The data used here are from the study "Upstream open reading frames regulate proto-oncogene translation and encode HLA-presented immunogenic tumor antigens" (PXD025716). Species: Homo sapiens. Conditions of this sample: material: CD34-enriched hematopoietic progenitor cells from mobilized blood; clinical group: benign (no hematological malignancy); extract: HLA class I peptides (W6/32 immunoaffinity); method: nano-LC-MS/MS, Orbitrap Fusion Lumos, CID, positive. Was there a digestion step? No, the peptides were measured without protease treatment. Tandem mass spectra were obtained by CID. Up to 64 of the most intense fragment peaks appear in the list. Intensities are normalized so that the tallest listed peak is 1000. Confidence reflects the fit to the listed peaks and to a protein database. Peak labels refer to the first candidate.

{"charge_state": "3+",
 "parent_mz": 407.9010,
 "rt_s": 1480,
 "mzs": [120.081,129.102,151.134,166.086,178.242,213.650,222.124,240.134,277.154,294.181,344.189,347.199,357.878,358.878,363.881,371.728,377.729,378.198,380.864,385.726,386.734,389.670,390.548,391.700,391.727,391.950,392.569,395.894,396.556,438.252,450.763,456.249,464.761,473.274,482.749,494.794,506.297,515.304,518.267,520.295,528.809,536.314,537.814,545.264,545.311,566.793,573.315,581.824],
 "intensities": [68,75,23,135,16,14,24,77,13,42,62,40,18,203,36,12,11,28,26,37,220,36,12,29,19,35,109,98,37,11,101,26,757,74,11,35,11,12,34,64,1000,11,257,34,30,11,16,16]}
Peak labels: 528.809 (b9²⁺); 464.761 (b8²⁺); 166.086 (y1); 120.081 (immonium F); 520.295 (b9-NH3²⁺); 344.189 (b6²⁺); 294.181 (y2); 347.199 (y6²⁺); 456.249 (b8-NH3²⁺); 391.727 (b7-H2O²⁺); 213.650 (b3²⁺); 277.154 (y2-NH3)
Best candidate: RLRCASIQKF
P(correct): 99%
Mods: none
Chemical formula: C53H92N18O13S
Theoretical neutral mass: 1220.6812 Da
Explained intensity: 55%
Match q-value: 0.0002
Residues whose order the peaks leave open: R1-R3, A5-S6, I7-Q8